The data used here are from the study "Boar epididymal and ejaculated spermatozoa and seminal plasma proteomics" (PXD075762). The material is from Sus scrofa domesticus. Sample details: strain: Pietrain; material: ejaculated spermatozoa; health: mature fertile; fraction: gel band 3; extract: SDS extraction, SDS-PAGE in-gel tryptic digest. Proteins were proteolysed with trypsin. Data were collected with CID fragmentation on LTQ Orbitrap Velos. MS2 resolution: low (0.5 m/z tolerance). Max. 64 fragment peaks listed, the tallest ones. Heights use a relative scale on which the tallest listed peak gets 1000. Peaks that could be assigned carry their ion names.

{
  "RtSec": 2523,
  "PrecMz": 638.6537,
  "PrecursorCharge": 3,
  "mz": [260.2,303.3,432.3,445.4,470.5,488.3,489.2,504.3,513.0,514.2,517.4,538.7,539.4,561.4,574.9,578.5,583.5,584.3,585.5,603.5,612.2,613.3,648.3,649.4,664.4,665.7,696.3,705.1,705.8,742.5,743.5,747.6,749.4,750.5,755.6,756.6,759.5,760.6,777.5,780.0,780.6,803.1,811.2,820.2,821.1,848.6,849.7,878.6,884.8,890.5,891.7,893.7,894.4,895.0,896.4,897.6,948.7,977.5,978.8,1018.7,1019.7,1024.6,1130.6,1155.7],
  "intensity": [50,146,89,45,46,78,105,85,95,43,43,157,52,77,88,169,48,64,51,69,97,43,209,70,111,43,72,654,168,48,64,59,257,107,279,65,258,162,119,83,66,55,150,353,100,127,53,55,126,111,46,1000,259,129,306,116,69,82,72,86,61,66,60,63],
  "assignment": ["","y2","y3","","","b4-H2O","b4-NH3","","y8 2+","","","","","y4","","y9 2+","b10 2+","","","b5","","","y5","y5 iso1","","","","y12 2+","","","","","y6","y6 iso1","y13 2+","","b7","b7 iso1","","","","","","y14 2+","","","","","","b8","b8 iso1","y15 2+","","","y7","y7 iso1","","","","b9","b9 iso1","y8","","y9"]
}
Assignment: KFETPGVMQFTSEEKR 99%
Chemical formula: C84H132N22O27S; Calculated mass: 1912.9353 Da; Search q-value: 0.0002